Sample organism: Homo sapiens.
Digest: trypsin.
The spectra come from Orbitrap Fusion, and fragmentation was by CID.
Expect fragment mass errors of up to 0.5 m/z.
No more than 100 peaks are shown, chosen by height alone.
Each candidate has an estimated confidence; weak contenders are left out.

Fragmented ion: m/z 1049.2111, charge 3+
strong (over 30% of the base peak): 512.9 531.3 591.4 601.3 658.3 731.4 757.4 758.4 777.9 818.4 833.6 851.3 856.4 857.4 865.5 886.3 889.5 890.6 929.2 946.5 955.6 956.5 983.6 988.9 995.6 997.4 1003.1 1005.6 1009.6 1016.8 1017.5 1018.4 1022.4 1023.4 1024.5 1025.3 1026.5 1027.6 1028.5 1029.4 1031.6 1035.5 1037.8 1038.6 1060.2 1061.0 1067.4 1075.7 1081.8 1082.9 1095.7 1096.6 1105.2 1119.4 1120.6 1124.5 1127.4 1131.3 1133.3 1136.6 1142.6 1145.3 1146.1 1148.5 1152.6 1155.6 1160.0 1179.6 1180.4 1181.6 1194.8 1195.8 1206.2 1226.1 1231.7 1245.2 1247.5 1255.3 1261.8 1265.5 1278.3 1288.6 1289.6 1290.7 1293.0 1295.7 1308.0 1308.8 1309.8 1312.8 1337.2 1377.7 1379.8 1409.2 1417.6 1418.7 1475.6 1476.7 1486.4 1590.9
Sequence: (tmt)-VSDSISAQYPVVDHEFDAVVVGAGGAGLR selected as M+1 - low, 60% or (tmt)-VSDSISAQ(deam)YPVVDHEFDAVVVGAGGAGLR - very low, 15%
Assignments, taking the likeliest candidate:
601.3: y7
658.3: y8
731.4: b5
757.4: y9
777.9: y16^2
818.4: b6
856.4: y10
889.5: b7
929.2: b15^2
955.6: y11
1017.5: b8
1018.4: b8 isotope
1026.5: y12
1027.6: y12 isotope
1060.2: b17^2
1095.7: b18^2
1180.4: b9
1181.6: b9 isotope
1288.6: y14
1308.0: b23^2 or y26^2
1409.2: y28^2
1417.6: y15
1418.7: y15 isotope